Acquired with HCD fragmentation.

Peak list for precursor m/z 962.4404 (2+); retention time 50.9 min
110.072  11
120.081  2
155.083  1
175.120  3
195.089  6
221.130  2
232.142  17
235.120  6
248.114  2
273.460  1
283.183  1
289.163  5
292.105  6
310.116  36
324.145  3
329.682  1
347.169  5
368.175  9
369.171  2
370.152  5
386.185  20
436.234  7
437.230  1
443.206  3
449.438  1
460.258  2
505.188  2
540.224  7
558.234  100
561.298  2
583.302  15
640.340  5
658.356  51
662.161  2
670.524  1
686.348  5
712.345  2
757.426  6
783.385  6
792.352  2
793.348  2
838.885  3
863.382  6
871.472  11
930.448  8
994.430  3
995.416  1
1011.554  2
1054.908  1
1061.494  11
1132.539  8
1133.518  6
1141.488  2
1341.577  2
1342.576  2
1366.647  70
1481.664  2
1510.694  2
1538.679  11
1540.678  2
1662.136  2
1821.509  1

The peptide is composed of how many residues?
It contains 17 residues.

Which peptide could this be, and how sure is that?
TFHGDPHAMFAEFFGGR
Confidence: high

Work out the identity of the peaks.
  110.072 H immonium
  120.081 F immonium
  175.120 y1
  195.089 int. HG
  221.130 a2
  232.142 y2
  235.120 int. PH
  289.163 y3
  310.116 int. HGD
  368.175 b3-H2O
  386.185 b3
  436.234 y4
  443.206 b4
  540.224 b5-H2O
  558.234 b5
  583.302 y5
  712.345 y6
  783.385 y7
  792.352 b7
  863.382 b8
  930.448 y8
  994.430 b9
  1061.494 y9
  1132.539 y10
  1141.488 b10
  1341.577 b12
  1342.576 b12+i
  1366.647 y12
  1481.664 y13
  1538.679 y14

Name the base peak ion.
m/z 558.234 is assigned as b5, that is, the first 5 residues (TFHGD), charge 1+.